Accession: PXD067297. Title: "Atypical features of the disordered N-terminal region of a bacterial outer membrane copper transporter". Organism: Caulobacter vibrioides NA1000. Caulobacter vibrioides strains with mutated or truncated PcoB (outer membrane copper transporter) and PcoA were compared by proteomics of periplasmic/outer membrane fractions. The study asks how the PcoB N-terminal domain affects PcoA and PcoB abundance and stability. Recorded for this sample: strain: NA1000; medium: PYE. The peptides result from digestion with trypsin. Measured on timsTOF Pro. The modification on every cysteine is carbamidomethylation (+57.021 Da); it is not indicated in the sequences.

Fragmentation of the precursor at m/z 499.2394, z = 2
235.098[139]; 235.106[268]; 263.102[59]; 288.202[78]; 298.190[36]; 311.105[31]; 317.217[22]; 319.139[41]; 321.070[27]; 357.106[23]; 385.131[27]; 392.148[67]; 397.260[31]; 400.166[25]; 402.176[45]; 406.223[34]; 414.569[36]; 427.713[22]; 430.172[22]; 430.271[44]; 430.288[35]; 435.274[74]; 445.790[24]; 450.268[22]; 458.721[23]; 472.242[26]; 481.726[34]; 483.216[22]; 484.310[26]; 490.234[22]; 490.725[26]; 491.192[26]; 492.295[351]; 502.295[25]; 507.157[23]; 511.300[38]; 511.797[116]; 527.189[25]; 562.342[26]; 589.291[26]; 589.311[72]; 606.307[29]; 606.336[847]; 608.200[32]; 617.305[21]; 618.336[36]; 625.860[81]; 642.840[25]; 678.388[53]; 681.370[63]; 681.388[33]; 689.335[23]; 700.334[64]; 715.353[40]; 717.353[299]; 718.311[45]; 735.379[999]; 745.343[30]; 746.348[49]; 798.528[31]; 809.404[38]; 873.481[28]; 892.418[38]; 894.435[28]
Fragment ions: 288.20 (y2), 435.27 (y3), 492.30 (y4), 606.34 (y5), 735.38 (y6), 263.10 (b2), 392.15 (b3), 589.31 (y5-NH3), 235.11 (a2), 490.23 (parent-H2O 2+), 490.73 (parent-NH3 2+), 319.14 (internal NGF)
Match: DFENGFIR (99%)
PTMs: none
Elemental formula: C45H64N12O14
Monoisotopic mass: 996.4665 Da
Precursor neutral mass: 996.464 Da